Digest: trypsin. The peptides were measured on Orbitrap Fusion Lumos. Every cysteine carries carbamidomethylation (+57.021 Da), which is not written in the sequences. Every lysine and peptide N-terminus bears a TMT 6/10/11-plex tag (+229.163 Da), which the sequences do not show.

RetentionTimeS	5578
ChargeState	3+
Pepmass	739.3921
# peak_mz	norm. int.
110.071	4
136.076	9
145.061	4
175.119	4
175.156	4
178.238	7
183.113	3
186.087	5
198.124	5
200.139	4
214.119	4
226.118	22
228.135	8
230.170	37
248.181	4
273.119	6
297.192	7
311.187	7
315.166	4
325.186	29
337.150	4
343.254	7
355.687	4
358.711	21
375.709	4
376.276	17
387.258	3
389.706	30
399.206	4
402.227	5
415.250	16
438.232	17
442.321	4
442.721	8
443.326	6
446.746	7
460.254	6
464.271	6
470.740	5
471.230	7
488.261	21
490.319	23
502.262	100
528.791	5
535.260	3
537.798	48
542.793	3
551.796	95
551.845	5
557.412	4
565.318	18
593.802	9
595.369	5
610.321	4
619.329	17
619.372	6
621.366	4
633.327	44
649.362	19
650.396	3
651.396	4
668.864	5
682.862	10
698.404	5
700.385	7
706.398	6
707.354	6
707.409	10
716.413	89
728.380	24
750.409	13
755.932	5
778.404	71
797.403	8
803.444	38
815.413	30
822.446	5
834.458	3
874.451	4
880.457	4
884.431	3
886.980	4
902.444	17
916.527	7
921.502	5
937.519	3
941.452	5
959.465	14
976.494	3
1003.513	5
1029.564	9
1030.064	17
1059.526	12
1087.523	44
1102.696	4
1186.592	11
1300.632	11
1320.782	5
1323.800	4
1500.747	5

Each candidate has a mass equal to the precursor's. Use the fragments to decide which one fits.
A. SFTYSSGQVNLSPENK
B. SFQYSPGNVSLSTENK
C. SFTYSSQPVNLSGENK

The answer is A.

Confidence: almost certain, 99%
Matched peaks:
mz,ion
716.413,y4
1087.523,b8
803.444,y5
230.170,tag ion
815.413,b5
728.380,b4
490.319,y2
358.711,y4²⁺
565.318,b3
902.444,b6
376.276,y1
959.465,b7
1059.526,a8
1186.592,b9
1300.632,b10
136.076,imm(Y)
797.403,b5-H2O
700.385,a4
916.527,y6
464.271,b2
273.119,int SGQ
698.404,y4-H2O
1500.747,b12
941.452,b7-H2O
402.227,y5²⁺
315.166,int NLS
874.451,a6
884.431,b6-H2O